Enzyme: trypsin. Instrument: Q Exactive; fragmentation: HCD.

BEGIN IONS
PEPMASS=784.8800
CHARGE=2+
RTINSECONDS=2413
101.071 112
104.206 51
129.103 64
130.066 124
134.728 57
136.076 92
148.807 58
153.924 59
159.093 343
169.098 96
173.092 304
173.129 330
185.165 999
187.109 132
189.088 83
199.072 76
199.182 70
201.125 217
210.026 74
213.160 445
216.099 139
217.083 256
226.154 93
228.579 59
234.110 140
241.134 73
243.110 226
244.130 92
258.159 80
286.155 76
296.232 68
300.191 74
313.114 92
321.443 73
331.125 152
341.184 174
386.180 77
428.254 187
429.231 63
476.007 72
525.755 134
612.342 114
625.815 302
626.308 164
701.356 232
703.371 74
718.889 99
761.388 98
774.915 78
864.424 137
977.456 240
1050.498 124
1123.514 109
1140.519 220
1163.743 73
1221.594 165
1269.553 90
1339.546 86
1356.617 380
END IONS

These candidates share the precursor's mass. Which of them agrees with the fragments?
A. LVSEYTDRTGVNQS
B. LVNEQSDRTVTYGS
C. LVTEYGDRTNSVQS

A

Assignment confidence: very strong
Fragment ions:
| m/z | ion |
|---|---|
| 101.071 | imm Q |
| 136.076 | imm Y |
| 169.098 | internal VS-H2O |
| 185.165 | a2+ |
| 187.109 | internal VS |
| 213.160 | b2+ |
| 216.099 | y2-H2O+ |
| 217.083 | y2-NH3+ |
| 234.110 | y2+ |
| 300.191 | b3+ |
| 331.125 | y3-NH3+ |
| 429.231 | b4+ |
| 761.388 | y7+ |
| 977.456 | y9+ |
| 1123.514 | y10-NH3+ |
| 1140.519 | y10+ |
| 1221.594 | b11+ |
| 1269.553 | y11+ |
| 1339.546 | y12-NH3+ |
| 1356.617 | y12+ |